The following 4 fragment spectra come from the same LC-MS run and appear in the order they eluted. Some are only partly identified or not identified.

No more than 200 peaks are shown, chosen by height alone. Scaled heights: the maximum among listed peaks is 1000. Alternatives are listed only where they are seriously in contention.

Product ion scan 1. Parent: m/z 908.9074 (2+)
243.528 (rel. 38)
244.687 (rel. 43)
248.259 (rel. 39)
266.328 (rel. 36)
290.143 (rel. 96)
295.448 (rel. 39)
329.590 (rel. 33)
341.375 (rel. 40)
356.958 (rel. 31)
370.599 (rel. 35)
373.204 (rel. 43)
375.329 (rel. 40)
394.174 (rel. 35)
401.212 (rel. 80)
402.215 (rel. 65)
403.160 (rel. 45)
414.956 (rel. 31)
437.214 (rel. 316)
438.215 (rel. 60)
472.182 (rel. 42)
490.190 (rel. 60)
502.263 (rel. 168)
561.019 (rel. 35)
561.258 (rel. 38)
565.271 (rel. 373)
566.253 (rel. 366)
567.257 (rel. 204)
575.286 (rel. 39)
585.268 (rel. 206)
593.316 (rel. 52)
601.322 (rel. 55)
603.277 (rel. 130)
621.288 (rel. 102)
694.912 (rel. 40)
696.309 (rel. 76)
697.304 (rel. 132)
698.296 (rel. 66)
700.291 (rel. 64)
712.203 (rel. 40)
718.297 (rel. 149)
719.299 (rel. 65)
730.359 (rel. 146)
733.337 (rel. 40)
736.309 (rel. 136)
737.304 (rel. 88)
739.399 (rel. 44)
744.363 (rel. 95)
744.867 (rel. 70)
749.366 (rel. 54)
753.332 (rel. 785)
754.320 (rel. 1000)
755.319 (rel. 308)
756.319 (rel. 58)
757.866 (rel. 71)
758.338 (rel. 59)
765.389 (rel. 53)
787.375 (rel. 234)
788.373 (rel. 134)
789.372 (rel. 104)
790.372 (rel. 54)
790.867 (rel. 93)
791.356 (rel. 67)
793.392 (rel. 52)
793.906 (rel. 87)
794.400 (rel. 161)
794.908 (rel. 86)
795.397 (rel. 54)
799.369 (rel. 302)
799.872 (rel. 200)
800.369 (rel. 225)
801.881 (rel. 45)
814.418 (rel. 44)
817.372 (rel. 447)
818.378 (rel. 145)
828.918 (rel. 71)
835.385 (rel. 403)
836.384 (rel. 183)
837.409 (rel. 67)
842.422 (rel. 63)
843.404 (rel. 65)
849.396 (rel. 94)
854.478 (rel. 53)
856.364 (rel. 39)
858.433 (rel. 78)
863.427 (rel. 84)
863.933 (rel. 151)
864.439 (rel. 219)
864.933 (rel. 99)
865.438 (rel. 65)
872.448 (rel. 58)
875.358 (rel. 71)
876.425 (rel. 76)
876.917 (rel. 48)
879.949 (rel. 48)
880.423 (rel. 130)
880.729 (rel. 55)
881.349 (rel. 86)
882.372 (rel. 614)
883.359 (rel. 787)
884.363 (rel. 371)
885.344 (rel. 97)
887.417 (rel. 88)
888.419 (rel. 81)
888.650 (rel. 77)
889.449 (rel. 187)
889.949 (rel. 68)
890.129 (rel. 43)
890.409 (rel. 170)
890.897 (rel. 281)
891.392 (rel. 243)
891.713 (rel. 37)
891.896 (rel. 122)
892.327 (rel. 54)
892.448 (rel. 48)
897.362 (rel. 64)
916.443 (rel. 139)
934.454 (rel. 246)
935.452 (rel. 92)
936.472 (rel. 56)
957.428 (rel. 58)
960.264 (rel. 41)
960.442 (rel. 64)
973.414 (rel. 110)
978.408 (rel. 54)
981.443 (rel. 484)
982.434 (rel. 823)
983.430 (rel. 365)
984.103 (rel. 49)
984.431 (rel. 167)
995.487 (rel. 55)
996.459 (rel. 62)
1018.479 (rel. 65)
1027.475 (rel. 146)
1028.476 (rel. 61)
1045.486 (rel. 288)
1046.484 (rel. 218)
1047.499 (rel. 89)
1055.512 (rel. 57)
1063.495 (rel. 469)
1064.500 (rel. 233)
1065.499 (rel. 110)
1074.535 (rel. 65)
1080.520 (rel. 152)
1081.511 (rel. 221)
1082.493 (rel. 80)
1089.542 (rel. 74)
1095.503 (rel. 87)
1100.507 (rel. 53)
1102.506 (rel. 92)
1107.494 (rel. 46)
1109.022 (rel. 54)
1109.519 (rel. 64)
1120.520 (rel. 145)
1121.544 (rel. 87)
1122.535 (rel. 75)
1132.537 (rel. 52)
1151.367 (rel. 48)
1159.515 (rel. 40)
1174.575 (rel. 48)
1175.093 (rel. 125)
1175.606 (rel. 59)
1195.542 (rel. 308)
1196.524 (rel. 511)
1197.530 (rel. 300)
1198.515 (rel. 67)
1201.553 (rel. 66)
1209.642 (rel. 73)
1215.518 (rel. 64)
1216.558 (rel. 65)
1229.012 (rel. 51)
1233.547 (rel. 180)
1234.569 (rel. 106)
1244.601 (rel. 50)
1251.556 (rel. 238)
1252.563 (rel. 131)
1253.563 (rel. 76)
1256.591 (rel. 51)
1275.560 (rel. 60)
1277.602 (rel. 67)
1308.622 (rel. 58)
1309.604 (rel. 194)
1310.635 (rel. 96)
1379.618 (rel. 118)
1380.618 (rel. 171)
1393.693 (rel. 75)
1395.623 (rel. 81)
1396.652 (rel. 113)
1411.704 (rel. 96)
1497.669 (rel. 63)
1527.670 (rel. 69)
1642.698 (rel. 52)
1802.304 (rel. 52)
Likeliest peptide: SMTTSLDVVEGMQ[+0.9840]FDR
Confidence: probable
Precursor error: -0.9 ppm; Explained intensity: 46%
Peak assignments: 290.143 is y(2); 403.160 is b(4)-H2O; 437.214 is y(3); 438.215 is y(3) M+1; 490.190 is b(5)-H2O; 566.253 is y(4); 567.257 is y(4) M+1; 603.277 is b(6)-H2O; 621.288 is b(6); 697.304 is y(5); 718.297 is b(7)-H2O; 719.299 is b(7)-H2O M+1; 736.309 is b(7); 754.320 is y(6); 755.319 is y(6) M+1; 756.319 is y(6) M+2; 790.867 is y(14)-H2O++; 791.356 is y(14)-NH3++; 817.372 is b(8)-H2O; 818.378 is b(8)-H2O M+1; 835.385 is b(8); 836.384 is b(8) M+1; 883.359 is y(7); 884.363 is y(7) M+1; 916.443 is b(9)-H2O; 934.454 is b(9); 935.452 is b(9) M+1; 982.434 is y(8); 983.430 is y(8) M+1; 984.431 is y(8) M+2; 1045.486 is b(10)-H2O; 1046.484 is b(10)-H2O M+1; 1063.495 is b(10); 1064.500 is b(10) M+1; 1065.499 is b(10) M+2; 1081.511 is y(9); 1102.506 is b(11)-H2O; 1120.520 is b(11); 1196.524 is y(10); 1197.530 is y(10) M+1; 1233.547 is b(12)-H2O; 1251.556 is b(12); 1252.563 is b(12) M+1; 1253.563 is b(12) M+2; 1309.604 is y(11); 1379.618 is y(12)-NH3; 1380.618 is b(13); 1396.652 is y(12); 1497.669 is y(13); 1527.670 is b(14); 1642.698 is b(15)

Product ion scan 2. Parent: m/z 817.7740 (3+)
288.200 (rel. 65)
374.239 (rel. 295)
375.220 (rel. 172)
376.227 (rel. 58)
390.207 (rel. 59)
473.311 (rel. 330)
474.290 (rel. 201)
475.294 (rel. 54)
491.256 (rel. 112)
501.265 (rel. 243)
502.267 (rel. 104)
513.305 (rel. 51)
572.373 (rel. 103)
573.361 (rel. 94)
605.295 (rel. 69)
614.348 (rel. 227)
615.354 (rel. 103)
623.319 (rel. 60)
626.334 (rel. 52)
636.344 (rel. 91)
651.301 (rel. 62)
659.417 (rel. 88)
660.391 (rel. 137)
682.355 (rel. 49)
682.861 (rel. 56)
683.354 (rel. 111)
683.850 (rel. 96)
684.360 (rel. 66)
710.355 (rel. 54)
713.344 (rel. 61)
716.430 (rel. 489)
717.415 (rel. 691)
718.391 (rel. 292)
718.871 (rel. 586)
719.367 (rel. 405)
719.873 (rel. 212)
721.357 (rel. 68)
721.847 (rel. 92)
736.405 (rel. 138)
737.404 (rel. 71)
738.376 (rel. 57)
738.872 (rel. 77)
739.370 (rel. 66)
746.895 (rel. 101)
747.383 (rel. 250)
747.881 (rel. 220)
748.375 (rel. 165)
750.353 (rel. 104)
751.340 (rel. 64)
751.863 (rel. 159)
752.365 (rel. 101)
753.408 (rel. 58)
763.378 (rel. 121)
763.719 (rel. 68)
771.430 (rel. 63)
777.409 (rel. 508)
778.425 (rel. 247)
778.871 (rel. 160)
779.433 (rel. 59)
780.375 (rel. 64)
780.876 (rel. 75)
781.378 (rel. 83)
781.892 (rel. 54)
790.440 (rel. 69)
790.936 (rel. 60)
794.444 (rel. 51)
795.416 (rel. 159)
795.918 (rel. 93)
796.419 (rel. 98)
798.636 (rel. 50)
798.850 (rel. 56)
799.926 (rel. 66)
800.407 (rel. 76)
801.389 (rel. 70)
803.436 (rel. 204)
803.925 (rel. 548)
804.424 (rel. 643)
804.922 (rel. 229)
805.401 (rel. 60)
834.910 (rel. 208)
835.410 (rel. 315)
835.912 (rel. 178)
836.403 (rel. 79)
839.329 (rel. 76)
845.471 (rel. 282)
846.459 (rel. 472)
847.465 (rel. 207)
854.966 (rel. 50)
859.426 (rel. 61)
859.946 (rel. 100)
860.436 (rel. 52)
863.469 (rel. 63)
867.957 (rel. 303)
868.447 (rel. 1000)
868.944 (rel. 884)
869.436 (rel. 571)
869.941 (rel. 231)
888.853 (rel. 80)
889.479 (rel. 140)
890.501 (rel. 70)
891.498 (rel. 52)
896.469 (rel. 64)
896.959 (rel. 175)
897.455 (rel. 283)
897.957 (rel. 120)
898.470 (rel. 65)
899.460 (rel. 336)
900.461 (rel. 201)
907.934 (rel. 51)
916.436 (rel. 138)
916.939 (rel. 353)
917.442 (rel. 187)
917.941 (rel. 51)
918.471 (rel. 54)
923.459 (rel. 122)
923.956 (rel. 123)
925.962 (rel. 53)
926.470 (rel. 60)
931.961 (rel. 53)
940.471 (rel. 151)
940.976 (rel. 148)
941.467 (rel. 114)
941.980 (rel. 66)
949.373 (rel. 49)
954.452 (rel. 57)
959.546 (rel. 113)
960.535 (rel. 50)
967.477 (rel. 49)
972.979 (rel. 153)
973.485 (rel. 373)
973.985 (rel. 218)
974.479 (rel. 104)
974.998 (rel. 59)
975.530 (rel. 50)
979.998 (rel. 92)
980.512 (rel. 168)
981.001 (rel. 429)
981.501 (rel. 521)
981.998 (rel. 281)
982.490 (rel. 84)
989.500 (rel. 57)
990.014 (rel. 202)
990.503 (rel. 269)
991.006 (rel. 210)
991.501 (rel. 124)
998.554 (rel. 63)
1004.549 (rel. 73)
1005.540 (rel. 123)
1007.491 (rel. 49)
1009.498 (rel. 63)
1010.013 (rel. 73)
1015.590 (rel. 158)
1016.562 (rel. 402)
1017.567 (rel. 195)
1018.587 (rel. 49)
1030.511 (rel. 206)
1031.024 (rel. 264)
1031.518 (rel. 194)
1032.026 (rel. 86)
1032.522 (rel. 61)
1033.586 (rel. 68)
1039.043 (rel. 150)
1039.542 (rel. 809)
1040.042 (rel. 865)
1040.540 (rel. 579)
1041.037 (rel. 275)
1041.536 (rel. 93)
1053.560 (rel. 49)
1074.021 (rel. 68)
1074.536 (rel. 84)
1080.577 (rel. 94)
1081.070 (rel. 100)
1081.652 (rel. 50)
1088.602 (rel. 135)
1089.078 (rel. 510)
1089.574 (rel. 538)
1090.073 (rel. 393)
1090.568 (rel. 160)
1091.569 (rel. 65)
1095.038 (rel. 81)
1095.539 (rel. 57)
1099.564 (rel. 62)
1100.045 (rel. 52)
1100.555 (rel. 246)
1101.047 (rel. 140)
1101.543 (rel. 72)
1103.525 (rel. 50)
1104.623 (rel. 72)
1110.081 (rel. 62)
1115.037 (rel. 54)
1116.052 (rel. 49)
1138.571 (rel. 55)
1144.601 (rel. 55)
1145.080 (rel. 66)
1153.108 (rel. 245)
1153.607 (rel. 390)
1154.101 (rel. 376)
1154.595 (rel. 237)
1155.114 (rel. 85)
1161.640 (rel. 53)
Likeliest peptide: ALEEPLRQ[+0.9840]IAQ[+0.9840]NAGLEGSVVVQK
Confidence: outside chance
Alternatives: ALEEPLRQIAQ[+0.9840]NAGLEGSVVVQ[+0.9840]K, outside chance; ALEEPLRQIAQ[+0.9840]N[+0.9840]AGLEGSVVVQK, outside chance; ALEEPLRQ[+0.9840]IAQNAGLEGSVVVQ[+0.9840]K, outside chance
Localization is not certain.
Peak assignments (top candidate): 374.239 is y(3); 473.311 is y(4); 572.373 is y(5); 626.334 is b(11)++; 659.417 is y(6); 683.354 is b(12)++; 683.850 is b(12)++ M+1; 710.355 is b(13)-NH3++; 716.430 is y(7); 718.871 is b(13)++; 719.367 is b(13)++ M+1; 719.873 is b(13)++ M+2; 738.376 is b(14)-H2O++; 738.872 is b(14)-NH3++; 739.370 is b(14)-NH3++ M+1; 747.383 is b(14)++; 747.881 is b(14)++ M+1; 795.416 is b(15)-NH3++; 795.918 is b(15)-NH3++ M+1; 796.419 is b(15)-NH3++ M+2; 803.925 is b(15)++; 804.424 is b(15)++ M+1; 804.922 is b(15)++ M+2; 845.471 is y(8); 859.946 is b(16)-NH3++; 868.447 is b(16)++; 868.944 is b(16)++ M+1; 896.959 is b(17)++; 897.455 is b(17)++ M+1; 897.957 is b(17)++ M+2; 931.961 is b(18)-NH3++; 940.471 is b(18)++; 940.976 is b(18)++ M+1; 981.001 is b(19)-H2O++; 981.501 is b(19)-H2O++ M+1; 981.998 is b(19)-H2O++ M+2; 990.014 is b(19)++; 998.554 is y(10)-NH3; 1015.590 is y(10); 1039.542 is b(20)++; 1040.042 is b(20)++ M+1; 1040.540 is b(20)++ M+2; 1041.037 is b(20)++ M+3; 1080.577 is b(21)-NH3++; 1081.070 is b(21)-NH3++ M+1; 1089.078 is b(21)++; 1089.574 is b(21)++ M+1; 1090.073 is b(21)++ M+2; 1090.568 is b(21)++ M+3; 1144.601 is b(22)-NH3++; 1153.108 is b(22)++; 1153.607 is b(22)++ M+1; 1154.101 is b(22)++ M+2; 1154.595 is b(22)++ M+3

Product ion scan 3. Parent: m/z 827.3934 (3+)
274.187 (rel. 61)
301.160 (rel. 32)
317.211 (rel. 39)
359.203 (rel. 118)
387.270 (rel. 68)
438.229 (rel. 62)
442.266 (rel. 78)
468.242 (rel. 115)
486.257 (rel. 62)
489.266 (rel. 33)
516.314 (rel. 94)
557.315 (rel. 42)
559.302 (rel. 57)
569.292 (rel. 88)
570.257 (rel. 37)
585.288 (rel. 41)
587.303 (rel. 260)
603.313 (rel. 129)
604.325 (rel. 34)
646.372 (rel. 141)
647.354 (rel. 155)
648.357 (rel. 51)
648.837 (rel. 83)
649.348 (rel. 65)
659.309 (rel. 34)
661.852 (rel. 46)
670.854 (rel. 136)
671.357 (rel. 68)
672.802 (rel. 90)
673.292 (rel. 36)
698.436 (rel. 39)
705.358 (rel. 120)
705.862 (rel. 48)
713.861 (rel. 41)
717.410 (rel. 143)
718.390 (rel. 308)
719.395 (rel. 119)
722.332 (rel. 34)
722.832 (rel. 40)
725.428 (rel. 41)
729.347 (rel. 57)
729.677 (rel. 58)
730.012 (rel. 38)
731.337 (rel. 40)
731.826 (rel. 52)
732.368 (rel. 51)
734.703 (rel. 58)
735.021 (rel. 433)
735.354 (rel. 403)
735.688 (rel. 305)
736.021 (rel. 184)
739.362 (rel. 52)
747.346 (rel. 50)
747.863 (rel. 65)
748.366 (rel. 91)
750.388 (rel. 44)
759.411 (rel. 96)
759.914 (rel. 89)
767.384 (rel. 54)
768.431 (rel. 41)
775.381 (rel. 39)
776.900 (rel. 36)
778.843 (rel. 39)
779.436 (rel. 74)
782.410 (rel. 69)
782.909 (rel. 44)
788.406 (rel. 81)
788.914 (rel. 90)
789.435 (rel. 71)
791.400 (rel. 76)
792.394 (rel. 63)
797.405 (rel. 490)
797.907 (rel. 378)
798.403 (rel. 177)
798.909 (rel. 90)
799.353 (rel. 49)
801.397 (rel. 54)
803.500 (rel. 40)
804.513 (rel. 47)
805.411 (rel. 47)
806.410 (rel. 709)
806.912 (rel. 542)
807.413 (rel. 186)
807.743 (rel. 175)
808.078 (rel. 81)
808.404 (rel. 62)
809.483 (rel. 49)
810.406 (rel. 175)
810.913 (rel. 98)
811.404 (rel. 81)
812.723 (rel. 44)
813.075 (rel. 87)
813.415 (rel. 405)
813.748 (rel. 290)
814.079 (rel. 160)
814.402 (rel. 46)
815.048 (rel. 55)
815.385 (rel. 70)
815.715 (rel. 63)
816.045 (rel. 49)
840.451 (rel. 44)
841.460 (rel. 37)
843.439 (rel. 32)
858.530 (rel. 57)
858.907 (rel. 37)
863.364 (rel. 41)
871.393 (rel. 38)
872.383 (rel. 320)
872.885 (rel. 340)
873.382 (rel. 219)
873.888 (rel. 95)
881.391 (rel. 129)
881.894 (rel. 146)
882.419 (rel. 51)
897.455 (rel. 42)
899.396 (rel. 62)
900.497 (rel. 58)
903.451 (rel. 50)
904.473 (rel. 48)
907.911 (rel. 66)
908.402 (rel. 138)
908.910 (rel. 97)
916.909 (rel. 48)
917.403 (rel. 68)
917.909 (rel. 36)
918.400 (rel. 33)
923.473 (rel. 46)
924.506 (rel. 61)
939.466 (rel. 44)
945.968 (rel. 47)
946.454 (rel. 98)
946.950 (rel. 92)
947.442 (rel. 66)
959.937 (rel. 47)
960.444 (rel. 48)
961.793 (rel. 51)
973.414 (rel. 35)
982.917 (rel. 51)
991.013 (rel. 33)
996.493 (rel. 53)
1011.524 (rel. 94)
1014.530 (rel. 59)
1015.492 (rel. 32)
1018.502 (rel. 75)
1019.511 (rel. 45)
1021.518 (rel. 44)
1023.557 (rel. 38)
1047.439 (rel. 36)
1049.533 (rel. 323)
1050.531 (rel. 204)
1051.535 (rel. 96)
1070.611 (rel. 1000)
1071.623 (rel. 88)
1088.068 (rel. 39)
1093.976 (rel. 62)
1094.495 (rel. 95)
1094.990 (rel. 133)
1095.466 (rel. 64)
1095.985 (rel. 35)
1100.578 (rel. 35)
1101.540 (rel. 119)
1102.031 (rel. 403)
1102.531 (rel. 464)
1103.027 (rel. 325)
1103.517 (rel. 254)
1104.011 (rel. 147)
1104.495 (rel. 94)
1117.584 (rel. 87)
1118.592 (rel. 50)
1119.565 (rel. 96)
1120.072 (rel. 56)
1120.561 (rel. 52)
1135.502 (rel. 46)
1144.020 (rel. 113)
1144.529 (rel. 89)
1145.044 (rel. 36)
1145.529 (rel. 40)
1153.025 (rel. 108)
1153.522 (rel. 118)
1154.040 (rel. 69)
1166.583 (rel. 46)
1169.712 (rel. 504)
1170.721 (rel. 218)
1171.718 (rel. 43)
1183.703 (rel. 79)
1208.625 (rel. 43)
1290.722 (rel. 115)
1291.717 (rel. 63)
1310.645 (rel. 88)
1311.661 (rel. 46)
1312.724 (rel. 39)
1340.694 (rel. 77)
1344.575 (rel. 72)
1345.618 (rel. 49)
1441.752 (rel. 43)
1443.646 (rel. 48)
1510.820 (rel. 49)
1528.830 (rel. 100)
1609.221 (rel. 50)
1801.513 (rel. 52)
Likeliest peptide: no reliable match

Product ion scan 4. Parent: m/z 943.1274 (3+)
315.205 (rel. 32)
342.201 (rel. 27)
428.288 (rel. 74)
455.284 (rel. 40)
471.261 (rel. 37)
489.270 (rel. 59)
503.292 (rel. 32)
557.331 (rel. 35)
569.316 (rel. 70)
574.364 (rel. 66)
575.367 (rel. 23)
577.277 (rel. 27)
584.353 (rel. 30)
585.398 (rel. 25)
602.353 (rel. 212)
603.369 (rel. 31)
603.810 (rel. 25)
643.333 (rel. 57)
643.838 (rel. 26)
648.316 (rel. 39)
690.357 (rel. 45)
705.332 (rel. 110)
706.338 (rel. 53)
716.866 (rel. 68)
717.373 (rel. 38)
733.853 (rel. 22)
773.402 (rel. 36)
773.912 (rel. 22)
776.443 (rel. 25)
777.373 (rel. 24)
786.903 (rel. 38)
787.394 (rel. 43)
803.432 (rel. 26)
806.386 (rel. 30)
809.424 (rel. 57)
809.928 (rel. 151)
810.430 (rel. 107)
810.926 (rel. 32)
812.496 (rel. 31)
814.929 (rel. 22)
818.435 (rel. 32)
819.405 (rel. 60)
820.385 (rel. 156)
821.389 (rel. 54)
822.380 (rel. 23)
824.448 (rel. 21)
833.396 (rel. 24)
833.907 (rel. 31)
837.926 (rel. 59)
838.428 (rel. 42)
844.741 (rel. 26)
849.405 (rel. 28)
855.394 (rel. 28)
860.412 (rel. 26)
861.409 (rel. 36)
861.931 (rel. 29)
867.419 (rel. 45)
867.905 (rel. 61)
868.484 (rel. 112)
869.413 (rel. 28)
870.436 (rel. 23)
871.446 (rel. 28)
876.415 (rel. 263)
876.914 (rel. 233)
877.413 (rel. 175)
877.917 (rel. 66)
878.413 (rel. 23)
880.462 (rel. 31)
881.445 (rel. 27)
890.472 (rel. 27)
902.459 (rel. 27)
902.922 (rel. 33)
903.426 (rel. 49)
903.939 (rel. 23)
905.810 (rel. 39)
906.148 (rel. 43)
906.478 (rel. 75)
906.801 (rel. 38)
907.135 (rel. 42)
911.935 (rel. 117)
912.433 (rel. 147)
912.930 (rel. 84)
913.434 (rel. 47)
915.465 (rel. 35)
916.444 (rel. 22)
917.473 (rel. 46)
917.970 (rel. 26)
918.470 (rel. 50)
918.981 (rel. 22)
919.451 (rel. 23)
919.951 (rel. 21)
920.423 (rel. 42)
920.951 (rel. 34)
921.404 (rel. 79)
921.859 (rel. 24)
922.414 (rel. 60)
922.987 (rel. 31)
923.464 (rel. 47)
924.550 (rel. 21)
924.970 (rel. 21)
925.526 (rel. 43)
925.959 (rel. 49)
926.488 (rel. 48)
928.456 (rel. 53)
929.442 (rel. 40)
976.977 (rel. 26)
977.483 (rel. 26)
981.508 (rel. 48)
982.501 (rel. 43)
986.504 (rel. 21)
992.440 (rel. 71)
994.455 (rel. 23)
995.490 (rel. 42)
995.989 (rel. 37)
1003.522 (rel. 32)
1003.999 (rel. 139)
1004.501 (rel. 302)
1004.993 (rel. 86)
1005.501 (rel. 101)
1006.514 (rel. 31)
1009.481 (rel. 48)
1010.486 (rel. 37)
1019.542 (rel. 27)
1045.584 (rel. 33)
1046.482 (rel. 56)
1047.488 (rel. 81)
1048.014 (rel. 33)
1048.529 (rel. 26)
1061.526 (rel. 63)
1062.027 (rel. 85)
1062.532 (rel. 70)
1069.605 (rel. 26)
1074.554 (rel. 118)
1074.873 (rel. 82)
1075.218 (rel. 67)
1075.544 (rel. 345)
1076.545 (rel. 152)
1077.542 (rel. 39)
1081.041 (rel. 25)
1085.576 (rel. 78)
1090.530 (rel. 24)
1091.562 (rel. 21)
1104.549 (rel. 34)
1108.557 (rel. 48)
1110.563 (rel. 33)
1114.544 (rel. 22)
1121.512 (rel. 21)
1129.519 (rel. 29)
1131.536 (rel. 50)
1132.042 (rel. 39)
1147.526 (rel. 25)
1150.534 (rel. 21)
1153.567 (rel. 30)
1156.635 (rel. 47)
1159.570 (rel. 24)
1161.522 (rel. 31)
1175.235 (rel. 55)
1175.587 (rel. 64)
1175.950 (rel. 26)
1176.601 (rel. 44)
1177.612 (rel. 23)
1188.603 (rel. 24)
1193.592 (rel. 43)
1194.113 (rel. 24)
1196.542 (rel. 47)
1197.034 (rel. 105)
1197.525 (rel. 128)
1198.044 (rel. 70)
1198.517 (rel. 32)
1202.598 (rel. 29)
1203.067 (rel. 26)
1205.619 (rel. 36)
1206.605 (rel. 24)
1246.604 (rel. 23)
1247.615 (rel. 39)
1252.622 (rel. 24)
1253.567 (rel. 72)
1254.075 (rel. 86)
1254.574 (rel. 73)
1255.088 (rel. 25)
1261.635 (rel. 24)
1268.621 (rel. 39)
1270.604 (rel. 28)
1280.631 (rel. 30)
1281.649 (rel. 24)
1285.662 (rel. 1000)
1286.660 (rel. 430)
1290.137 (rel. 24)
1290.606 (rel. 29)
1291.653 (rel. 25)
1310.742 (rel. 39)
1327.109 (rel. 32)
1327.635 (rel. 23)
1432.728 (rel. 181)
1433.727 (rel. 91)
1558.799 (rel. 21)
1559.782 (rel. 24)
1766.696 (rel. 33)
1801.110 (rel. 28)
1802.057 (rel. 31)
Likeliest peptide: FEFPQ[+0.9840]GILAAPDGTIYIADTGNDMIR isolated at M+1
Confidence: favoured
Alternatives: FEFPQGILAAPDGTIYIADTGNDMIR isolated at M+2, outside chance
Deamidation and a 13C precursor both add about 1 Da.
Peak assignments (top candidate): 648.316 is y(5); 705.332 is y(6); 706.338 is y(6) M+1; 806.386 is y(7); 820.385 is b(7); 821.389 is b(7) M+1; 867.419 is y(16)-H2O++; 867.905 is y(16)-NH3++; 876.415 is y(16)++; 876.914 is y(16)++ M+1; 877.413 is y(16)++ M+2; 877.917 is y(16)++ M+3; 902.922 is y(17)-H2O++; 903.426 is y(17)-NH3++; 911.935 is y(17)++; 912.433 is y(17)++ M+1; 912.930 is y(17)++ M+2; 913.434 is y(17)++ M+3; 915.465 is b(8)-H2O; 916.444 is b(8)-NH3; 921.404 is y(8); 922.414 is y(8) M+1; 986.504 is b(9)-H2O; 992.440 is y(9); 995.490 is y(19)-NH3++; 995.989 is y(19)-NH3++ M+1; 1003.999 is y(19)++; 1004.501 is b(9); 1005.501 is b(9) M+1; 1075.544 is b(10); 1076.545 is b(10) M+1; 1077.542 is b(10) M+2; 1153.567 is y(22)++; 1193.592 is y(23)-NH3++; 1270.604 is b(12)-NH3; 1327.635 is b(13)-NH3

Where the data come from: The peptides result from digestion with trypsin. Peptides were fragmented with CID and the spectra were recorded on LTQ Orbitrap Velos.